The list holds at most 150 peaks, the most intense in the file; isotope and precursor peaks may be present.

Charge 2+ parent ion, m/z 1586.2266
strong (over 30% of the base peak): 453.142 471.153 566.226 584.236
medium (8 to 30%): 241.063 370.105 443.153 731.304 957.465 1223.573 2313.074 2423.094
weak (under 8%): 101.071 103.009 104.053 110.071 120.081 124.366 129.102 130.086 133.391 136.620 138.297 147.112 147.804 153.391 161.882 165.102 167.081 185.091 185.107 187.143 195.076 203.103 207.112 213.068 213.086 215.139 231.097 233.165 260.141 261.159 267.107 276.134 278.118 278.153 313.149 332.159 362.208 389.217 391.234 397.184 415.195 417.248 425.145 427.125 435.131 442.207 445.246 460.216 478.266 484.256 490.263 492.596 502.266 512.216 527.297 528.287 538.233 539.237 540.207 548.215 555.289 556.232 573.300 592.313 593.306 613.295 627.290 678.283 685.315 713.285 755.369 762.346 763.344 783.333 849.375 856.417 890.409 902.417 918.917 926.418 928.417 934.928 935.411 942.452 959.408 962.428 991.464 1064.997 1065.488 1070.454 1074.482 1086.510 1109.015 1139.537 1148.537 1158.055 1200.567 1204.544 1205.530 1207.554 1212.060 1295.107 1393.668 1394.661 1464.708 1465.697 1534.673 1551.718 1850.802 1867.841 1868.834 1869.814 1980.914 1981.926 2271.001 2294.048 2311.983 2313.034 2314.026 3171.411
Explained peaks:
- b5-H2O, 566.226
- b4-H2O, 453.142
- b4, 471.153
- b5, 584.236
- y21, 2313.074
- y10, 1223.573
- b6, 731.304
- y22-H2O, 2423.094
- b3, 370.105
- y8, 957.465
- b2, 241.063
- y9, 1086.510
- p, 3171.411
- y17, 1868.834
- y12, 1393.668
- y14, 1551.718
- y2, 278.153
- FQ internal, 276.134
- y5, 592.313
- y7, 856.417
- imm F, 120.081
- PS internal, 185.091
- y12 iso1, 1394.661
- ET-H2O internal, 213.086
- PSF internal, 332.159
- a2, 213.068
- y6, 755.369
- y4, 478.266
- y1, 147.112
- y13, 1464.708
- LF internal, 261.159
- PS-H2O internal, 167.081
- PSFI internal, 445.246
- y17++, 934.928
- TT internal, 203.103
- y1-H2O, 129.102
- LF-CO internal, 233.165
- PSFIG internal, 502.266
- y18++, 991.464
- LFQ internal, 389.217
- imm Q, 101.071
- y22-H2O++, 1212.060
- y3, 391.234
- y19++, 1064.997
- b6-H2O, 713.285
- y1-NH3, 130.086
- TLFQ internal, 490.263
- FQPS internal, 460.216
- y17-NH3++, 926.418
- HE internal, 267.107
- ET internal, 231.097
- TL-CO internal, 187.143
- TLF internal, 362.208
- QPS internal, 313.149
- TL internal, 215.139
- y2-H2O, 260.141
- imm M, 104.053
- imm H, 110.071
- y21-NH3++, 1148.537
Potential peptides:
1. C(+39.99)PETLFQPSFIGMESAGIHETTYNSIMK (prob. 0.75)
2. something else (prob. 0.25)
Observed mass: 3170.439 Da

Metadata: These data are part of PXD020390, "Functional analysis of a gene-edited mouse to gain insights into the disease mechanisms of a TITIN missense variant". Source organism: Mus musculus. Heart proteins fractionated into myofilament and cytoplasmic fractions; digestion on S-Trap 96-well plates following the manufacturer's protocol; LC-MS/MS on a Q Exactive. Cleaved with trypsin. Instrument for these spectra: Q Exactive.